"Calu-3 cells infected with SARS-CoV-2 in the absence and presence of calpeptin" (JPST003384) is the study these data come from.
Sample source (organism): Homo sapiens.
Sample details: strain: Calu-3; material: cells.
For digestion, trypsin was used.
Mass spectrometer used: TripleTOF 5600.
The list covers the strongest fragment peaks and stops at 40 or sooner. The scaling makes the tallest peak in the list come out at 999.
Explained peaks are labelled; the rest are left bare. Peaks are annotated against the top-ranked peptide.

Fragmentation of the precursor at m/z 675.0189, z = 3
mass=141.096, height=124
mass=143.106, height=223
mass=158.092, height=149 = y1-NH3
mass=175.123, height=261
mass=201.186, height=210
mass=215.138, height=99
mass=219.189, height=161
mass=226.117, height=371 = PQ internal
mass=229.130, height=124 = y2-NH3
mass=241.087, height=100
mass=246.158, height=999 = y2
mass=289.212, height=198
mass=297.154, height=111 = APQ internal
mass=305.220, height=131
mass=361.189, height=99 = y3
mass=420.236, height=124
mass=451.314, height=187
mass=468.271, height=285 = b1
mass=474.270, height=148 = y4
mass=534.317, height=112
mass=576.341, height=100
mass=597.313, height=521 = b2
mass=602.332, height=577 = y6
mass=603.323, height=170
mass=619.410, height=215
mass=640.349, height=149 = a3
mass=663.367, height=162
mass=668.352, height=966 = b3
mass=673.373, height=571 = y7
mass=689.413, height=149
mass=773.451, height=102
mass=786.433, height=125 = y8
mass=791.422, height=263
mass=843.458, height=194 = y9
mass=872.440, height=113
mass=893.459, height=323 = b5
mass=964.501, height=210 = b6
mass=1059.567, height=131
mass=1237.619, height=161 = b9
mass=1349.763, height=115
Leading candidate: (+304.21)-YEAPQATDGLAGALDAR
Match probability: 0.99
Modified residues: an iTRAQ 8-plex tag on the N-terminus | Chemical formula: C80[13C]7H139N24[15N]O30 | Mass error: +1.2 ppm | Matched intensity: 64% | Bonds covered: 12 of 16 | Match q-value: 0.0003 | Protein match: Target of Myb1 membrane trafficking protein (TOM1, O60784) | Residues: 386-402 | Organism: Homo sapiens | Measured neutral mass: 2022.035 Da | Order not fixed by the main ion series: P4-Q5, T7-D8, G12-A13, A16-R17